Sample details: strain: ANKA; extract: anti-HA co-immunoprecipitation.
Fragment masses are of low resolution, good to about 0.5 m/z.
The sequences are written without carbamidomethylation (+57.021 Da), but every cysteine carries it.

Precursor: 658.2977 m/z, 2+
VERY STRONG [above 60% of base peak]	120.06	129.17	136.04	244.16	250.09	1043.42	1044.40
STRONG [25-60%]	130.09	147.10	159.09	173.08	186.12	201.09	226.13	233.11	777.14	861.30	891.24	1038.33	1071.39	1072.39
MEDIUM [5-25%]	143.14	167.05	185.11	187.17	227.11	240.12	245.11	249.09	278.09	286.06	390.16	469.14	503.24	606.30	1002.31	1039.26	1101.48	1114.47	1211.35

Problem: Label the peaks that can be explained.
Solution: {"y(1) +K": 147.10, "y(3) +GW": 390.16, "y(4) +L": 503.24, "y(6) +CN": 777.14, "y(7) +N": 891.24, "y(8) +F": 1038.33, "b(2) +NY": 278.09, "a(2)": 250.09, "Imm-F": 120.06, "Imm-Y": 136.04, "Imm-W": 159.09, "y(8) isotope": 1039.26}

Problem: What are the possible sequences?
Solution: NYFNCNLGWK
ID confidence: 0.99
Other possibilities: nothing close

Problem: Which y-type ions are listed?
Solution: y1, y3, y4, y6, y7 and y8.

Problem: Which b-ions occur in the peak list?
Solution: b2.

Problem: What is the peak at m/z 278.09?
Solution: m/z 278.09 represents b(2), namely the first 2 residues (NY), charge 1+.